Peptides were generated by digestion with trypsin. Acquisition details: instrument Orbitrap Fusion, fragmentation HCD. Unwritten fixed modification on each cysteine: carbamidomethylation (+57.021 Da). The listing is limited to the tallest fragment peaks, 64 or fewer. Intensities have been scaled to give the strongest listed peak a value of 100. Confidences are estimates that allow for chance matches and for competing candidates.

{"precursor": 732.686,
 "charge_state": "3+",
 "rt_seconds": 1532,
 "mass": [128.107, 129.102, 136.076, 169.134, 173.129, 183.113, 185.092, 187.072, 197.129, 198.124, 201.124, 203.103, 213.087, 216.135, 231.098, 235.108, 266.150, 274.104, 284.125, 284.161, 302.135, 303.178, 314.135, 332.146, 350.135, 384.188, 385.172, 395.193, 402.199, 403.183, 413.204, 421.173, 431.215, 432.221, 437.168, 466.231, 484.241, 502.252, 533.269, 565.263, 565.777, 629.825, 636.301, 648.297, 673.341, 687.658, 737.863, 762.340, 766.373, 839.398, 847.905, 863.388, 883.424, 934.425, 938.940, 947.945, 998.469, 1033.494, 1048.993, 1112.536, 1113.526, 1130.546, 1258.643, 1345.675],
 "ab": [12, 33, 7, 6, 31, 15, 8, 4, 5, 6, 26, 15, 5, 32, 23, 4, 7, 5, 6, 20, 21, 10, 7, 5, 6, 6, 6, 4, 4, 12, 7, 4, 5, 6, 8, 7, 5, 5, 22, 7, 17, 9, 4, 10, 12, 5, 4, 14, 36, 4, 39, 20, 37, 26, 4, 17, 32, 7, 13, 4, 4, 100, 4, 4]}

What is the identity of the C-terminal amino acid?
Arginine, R.

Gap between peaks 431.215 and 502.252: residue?
The residue mass of alanine (A) is 71.037, which matches the gap of 71.037.

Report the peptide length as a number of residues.
Number of residues: 21.

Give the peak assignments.
303.178 = y3 +AGR, 432.221 = y4 +E, 533.269 = y5 +T, 648.297 = y6 +D, 762.340 = y7 +N, 863.388 = y8 +T, 934.425 = y9 +A, 1033.494 = y10 +V, 1130.546 = y11 +P, 565.777 = y11^2, 1258.643 = y12 +K, 629.825 = y12^2, 1345.675 = y13 +S, 673.341 = y13^2, 737.863 = y14^2 +E, 766.373 = y15^2 +G, 847.905 = y16^2 +Y, 883.424 = y17^2 +A, 947.945 = y18^2 +E, 998.469 = y19^2 +T, 1048.993 = y20^2 +T, 201.124 = b2 +VT, 431.215 = b4 +TE, 502.252 = b5 +A, 1112.536 = y11-H2O, 1113.526 = y11-NH3, 839.398 = y16-NH3^2, 183.113 = b2-H2O, 284.161 = b3-H2O, 413.204 = b4-H2O, 484.241 = b5-H2O, 173.129 = a2, 169.134 = internal PV-CO, 185.092 = internal TT-H2O, 187.072 = internal GE, 197.129 = internal PV, 198.124 = internal SK-H2O, 203.103 = internal TT, 213.087 = internal TE-H2O, 216.135 = internal SK, 231.098 = internal TE, 235.108 = internal AY, 274.104 = internal GES, 284.125 = internal TEA-H2O, 302.135 = internal TEA, 314.135 = internal TTE-H2O, 332.146 = internal TTE, 350.135 = internal YGE, 402.199 = internal GESK, 403.183 = internal TTEA, 421.173 = internal EAYG, 437.168 = internal YGES, 136.076 = imm. Y

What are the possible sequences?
{"VTTEAYGESKPVATNDTEAGR": "99%"}

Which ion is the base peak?
Peak m/z 1130.546 -> y11: the last 11 residues (PVATNDTEAGR), charge 1+.

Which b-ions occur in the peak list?
b2, b4 and b5.

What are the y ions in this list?
y3, y4, y5, y6, y7, y8, y9, y10, y11, y12, y13, y14, y15, y16, y17, y18, y19 and y20.